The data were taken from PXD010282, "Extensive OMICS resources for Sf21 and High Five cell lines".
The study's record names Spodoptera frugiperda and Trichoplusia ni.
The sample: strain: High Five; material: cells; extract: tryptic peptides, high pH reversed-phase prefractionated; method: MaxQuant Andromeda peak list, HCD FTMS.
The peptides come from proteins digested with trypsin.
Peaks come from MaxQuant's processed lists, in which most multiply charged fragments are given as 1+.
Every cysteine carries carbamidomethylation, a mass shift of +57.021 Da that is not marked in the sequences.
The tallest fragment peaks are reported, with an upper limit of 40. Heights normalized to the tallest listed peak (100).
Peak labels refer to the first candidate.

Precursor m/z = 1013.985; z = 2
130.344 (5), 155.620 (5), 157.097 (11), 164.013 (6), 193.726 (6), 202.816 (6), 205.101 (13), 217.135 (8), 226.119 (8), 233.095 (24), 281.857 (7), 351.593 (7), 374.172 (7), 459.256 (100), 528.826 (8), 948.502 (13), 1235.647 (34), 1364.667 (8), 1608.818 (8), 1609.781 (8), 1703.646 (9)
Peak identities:
- y4, 459.256
- y12, 1235.647
- b2, 233.095
- a2, 205.101
- y9, 948.502
- y15, 1608.818
- PQ internal, 226.119
- PFE internal, 374.172
Top hit: TMADPFESSLSSTTLPQSK (0.90)
Protein: Uncharacterized protein LOC113496067 (LOC113496067, A0A7E5VRR3); Organism: Trichoplusia ni